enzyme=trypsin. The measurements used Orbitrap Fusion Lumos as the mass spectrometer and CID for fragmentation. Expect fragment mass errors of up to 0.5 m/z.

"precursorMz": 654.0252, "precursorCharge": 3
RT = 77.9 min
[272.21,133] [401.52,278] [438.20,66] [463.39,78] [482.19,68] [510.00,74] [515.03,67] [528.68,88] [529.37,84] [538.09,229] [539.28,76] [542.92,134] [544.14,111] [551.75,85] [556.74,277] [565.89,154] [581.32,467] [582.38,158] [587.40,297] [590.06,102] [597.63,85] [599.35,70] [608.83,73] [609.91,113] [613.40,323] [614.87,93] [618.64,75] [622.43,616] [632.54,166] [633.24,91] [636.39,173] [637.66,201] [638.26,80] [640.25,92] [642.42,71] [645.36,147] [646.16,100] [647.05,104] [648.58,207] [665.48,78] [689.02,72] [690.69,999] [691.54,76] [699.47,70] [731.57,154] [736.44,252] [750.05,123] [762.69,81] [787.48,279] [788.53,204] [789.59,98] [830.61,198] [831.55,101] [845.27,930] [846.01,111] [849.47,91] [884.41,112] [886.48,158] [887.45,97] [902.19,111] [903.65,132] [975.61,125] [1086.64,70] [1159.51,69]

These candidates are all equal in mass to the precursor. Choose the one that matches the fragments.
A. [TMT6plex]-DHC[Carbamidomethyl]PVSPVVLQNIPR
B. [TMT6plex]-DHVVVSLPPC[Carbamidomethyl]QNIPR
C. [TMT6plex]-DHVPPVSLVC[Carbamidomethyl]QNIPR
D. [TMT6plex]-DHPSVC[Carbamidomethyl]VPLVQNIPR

The answer is C, [TMT6plex]-DHVPPVSLVC[Carbamidomethyl]QNIPR.

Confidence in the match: 99%
Labelled peaks: y(2) = 272.21, b(2) = 482.19, b(8) 2+ = 538.09, b(3) = 581.32, b(3) 13C = 582.38, b(9) 2+ = 587.40, y(12) 2+ = 690.69, b(11) 2+ = 731.57, y(6) = 787.48, b(13) 2+ = 845.27, y(7) = 886.48, y(7) 13C = 887.45, y(9) = 1086.64